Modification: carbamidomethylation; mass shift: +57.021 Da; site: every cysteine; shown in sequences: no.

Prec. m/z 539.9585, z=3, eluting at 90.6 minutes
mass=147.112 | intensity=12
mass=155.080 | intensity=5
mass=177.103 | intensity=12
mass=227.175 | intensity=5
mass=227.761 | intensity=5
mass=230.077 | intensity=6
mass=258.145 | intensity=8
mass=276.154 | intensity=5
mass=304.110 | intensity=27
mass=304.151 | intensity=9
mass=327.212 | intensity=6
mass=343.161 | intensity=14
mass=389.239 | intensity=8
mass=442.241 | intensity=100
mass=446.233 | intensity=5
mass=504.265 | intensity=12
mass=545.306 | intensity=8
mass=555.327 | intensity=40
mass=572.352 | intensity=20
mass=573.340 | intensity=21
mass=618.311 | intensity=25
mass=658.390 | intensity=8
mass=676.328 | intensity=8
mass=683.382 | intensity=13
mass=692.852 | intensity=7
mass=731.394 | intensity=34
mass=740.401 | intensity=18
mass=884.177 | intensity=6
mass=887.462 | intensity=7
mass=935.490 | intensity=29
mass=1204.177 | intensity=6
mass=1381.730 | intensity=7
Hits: {"RGLDLQGFLNDLEK": 0.99}
Modified residues: none; Calculated monoisotopic mass: 1616.8522 Da; Precursor error: +0.9 ppm; Bonds covered: 11 of 13; Precursor neutral mass: 1616.854 Da; Residues the ladder does not order: R1-L3
Assigned peaks: 442.241 b4; 555.327 b5; 731.394 y6; 935.490 y8; 618.311 y5; 740.401 b7; 343.161 int LND; 683.382 b6; 147.112 y1; 504.265 y4; 258.145 y2-H2O; 389.239 y3; 887.462 b8; 230.077 int ND; 327.212 b3; 276.154 y2

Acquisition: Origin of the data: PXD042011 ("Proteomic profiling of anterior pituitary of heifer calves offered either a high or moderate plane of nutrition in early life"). Biological source: Bos taurus. Experimental condition: material: anterior pituitary; time: 21 weeks of age. Proteolysis was carried out with trypsin. Recorded with HCD fragmentation (instrument: Q Exactive HF).